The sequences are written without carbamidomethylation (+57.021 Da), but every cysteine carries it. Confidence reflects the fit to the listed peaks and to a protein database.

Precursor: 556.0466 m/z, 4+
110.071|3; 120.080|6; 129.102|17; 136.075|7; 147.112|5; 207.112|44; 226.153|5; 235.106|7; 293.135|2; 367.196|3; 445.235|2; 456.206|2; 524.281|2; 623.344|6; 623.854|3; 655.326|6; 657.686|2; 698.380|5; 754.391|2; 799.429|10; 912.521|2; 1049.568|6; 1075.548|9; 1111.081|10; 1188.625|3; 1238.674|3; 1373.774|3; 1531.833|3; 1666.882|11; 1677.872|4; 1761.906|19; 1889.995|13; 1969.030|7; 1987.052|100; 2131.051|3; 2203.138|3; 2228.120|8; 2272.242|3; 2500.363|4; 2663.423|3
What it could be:
1) SFPKDDASKPVHLTAFLGYK [0.99]
Modifications: none | Chemical formula: C104H157N25O29 | Theoretical neutral mass: 2220.1579 Da | Precursor mass error: -0.3 ppm | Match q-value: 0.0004 | Taxon: Mus musculus | Neutral mass: 2220.157 Da | Order not fixed by the main ion series: S1-F2, A7-S8, P10-V11, A15-L17, G18-Y19
Ions assigned:
mz,ion
1987.052,y18
207.112,a2
1761.906,y16
129.102,y1-H2O
1889.995,y17
1111.081,parent^2
799.429,y7
1969.030,y18-H2O
136.075,imm. Y
235.106,b2
655.326,b12^2
120.080,imm. F
623.344,y11^2
1049.568,y9
698.380,y6
226.153,int PK
147.112,y1
367.196,y3
110.071,imm. H
1531.833,y14
1373.774,y12
912.521,y8
456.206,int PKDD

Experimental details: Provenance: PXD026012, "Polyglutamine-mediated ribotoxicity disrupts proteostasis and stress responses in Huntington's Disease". Species in the dataset: Homo sapiens and Mus musculus. The sample: method: HCD, Orbitrap MS/MS peak list (MaxQuant). Proteins were subjected to digestion with trypsin. Processing: isotope clusters collapsed and converted to charge 1; other peaks left as measured.